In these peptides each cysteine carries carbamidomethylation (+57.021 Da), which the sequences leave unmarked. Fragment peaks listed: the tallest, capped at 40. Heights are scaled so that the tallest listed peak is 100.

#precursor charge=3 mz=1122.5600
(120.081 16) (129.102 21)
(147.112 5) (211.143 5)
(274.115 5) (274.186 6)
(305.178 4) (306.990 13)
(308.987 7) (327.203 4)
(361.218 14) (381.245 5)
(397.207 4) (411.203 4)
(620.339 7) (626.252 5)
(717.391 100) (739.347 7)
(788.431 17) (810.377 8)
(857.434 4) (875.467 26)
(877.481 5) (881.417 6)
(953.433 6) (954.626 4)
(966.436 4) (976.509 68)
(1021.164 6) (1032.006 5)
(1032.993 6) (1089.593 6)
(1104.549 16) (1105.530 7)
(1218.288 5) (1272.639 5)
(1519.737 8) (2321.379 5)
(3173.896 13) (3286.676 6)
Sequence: GGGRFSGFGSGAGGKPLEGLSNGNNITSAPPFASAK as its M+1 isotope
ID confidence: 45%
Lower-ranked matches: GGGRFSGFGSGAGGKPLEGLSN[+0.9840]GNNITSAPPFASAK [10%]
Measured neutral mass: 3364.658 Da (M+1 peak)
Marked peaks, taking the likeliest candidate: 147.112 y1, 305.178 y3, 620.339 y6, 717.391 y7, 788.431 y8, 875.467 y9, 976.509 y10, 1089.593 y11, 129.102 y1-H2O, 211.143 int PL, 397.207 int PLEG, 120.081 F immonium

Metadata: The sample was prepared from Homo sapiens. The method of fragmentation was HCD.